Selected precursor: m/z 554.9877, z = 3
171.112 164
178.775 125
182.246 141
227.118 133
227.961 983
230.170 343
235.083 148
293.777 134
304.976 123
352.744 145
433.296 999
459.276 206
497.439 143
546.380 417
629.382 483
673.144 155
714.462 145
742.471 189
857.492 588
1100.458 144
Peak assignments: 433.296 = y2; 546.380 = y3; 459.276 = b2; 629.382 = b4; 742.471 = b5; 857.492 = b6; 171.112 = internal LG; 230.170 = cleaved tag
ID: (tmt)-QTLGLDMELGK(tmt) (secure)
Elemental formula: C67[13C]8H129N15[15N]2O22S; Calculated mass: 1661.9428 Da; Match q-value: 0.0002; Measured neutral mass: 1661.941 Da; Residues whose order the peaks leave open: Q1-T2, L3-G4, M7-E8, G10-K11

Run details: The sample derives from Drosophila melanogaster. The protease here was trypsin. Fragmentation: HCD; instrument: Orbitrap Fusion.